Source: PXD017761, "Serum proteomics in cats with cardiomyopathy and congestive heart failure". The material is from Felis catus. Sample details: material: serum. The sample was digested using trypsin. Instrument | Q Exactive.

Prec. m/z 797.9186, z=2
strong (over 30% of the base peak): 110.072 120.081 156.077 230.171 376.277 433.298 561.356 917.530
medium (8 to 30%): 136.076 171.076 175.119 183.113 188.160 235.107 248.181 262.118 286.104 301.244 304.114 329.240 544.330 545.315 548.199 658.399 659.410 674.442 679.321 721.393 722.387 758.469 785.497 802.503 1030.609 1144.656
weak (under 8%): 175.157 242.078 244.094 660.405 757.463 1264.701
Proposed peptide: TSDFNLDQLQGK[+229.1629], probability 99%
Mods: a TMT 6/10/11-plex tag on K12 | Calculated mass: 1593.8201 Da | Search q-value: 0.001 | Protein: Serotransferrin (TF, A0ABI7XZV6) | Neutral mass: 1593.823 Da | Stretches of unproven order: T1-D3
Annotated peaks:
y1	376.277
y2	433.298
y3	561.356
y4	674.442
y5	802.503
y6	917.530
y7	1030.609
y8	1144.656
b3	304.114
y3-NH3	544.330
b2-H2O	171.076
b3-H2O	286.104
b5-NH3	548.199
internal-DQ	244.094
internal-FN	262.118
F immonium	120.081
intact tag	230.171